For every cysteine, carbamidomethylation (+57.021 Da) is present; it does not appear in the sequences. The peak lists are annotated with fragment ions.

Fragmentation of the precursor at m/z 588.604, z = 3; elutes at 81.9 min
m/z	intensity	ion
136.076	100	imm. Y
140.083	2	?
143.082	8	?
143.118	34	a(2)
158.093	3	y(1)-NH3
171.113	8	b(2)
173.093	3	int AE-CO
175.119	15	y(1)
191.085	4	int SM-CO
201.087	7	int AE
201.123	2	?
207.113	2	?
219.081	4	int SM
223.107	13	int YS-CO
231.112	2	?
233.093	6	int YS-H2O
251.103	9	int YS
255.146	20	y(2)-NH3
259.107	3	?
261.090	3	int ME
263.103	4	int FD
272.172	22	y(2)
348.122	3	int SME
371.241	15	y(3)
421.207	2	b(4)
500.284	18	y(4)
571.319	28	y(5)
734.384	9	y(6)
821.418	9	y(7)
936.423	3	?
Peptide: AVYSMEFDSYAEVPR, probability 99%
PTMs: none
Calculated mass: 1762.7872 Da
Matched intensity: 94%
Observed mass: 1762.790 Da

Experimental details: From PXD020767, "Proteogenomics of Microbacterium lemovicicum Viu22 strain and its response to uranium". organism=Microbacterium sp. LEw-1055. Sample details: strain: Viu22. Protease for the digest: trypsin. The instrument in this experiment was Q Exactive HF.